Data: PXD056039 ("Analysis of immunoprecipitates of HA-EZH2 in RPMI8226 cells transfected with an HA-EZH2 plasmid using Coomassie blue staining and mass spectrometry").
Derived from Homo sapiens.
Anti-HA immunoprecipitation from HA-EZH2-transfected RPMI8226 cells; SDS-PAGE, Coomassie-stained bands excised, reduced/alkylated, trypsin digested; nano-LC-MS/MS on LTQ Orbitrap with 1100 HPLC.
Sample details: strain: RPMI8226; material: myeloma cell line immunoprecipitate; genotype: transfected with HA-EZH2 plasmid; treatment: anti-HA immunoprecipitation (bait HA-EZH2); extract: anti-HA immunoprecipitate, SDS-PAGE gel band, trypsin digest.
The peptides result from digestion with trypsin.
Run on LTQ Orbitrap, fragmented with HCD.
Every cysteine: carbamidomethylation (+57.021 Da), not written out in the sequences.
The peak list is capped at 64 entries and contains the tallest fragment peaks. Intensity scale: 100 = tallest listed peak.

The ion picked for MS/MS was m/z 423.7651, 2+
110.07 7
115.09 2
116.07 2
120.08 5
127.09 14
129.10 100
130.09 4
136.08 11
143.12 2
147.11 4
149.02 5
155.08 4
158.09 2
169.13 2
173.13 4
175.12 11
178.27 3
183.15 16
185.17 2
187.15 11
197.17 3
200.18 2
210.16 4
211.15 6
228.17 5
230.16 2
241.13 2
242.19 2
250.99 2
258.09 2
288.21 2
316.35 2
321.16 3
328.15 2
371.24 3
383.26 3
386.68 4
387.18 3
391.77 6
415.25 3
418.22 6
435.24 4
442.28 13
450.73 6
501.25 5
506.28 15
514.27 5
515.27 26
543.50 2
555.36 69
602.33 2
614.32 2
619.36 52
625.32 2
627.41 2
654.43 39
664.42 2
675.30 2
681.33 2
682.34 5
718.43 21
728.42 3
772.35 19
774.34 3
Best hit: KVLAIM(ox)R (prob. 0.99)
Modifications: oxidation on M6; Theoretical neutral mass: 845.5157 Da; Precursor mass error: -0.1 ppm; Share of listed intensity explained: 46%; Cleavages seen: 5 of 6; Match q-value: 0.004
Peak annotations:
158.09 y1-17
175.12 y1
200.18 a2
210.16 b2-18
211.15 b2-17
228.17 b2
371.24 y3-64
391.77 prec-64^2
415.25 prec-17^2
418.22 y3-17
435.24 y3
442.28 y4-64
506.28 y4
555.36 y5-64
602.33 y5-17
619.36 y5
654.43 y6-64
718.43 y6